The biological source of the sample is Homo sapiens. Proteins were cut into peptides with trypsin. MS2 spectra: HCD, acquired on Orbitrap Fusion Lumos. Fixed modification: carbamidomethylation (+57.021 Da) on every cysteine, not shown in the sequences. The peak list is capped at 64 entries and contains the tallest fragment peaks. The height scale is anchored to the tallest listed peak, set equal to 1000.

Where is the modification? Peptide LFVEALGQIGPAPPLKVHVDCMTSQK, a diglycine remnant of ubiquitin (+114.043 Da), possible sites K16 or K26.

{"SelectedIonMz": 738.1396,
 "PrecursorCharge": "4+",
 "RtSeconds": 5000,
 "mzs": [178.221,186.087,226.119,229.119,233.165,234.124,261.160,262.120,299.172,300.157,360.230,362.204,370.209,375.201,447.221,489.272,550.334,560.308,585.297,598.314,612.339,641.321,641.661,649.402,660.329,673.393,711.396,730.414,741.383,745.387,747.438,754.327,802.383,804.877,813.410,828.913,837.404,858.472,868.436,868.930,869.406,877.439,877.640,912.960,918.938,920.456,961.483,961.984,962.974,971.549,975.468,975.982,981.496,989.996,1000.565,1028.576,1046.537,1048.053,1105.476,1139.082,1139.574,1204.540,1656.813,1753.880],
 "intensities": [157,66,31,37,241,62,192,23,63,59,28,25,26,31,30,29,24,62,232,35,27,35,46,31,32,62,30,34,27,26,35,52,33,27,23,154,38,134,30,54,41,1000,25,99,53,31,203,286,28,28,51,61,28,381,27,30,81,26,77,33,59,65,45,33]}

y6 at 754.327, y9 at 1105.476 and y10 at 1204.540 can be matched with the modification on K16, but not with it on K26. The modification resides on K16; written in full, LFVEALGQIGPAPPLK[GG]VHVDCMTSQK.

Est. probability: 99%
Ion assignments:
* 186.087 = int(GQ)
* 226.119 = int(GPA)
* 229.119 = int(VE)
* 233.165 = a2
* 261.160 = b2
* 299.172 = int(LGQ)
* 300.157 = int(VEA)
* 360.230 = b3
* 362.204 = y3
* 370.209 = int(ALGQ)
* 447.221 = int(FVEA)
* 489.272 = b4
* 550.334 = int(PPLK[GG])
* 560.308 = b5
* 585.297 = y14+++
* 641.321 = y16+++
* 641.661 = y16+++ isotope
* 649.402 = int(PPLK[GG]V)
* 660.329 = y17+++
* 673.393 = b6
* 730.414 = b7
* 754.327 = y6
* 828.913 = y13++
* 858.472 = b8
* 868.436 = y14-H2O++
* 868.930 = y14-NH3++
* 877.439 = y14++
* 912.960 = y15++
* 961.483 = y16++
* 961.984 = y16++ isotope
* 971.549 = b9
* 989.996 = y17++
* 1028.576 = b10
* 1046.537 = y18++
* 1105.476 = y9
* 1139.082 = y20++
* 1204.540 = y10
* 1656.813 = y13
* 1753.880 = y14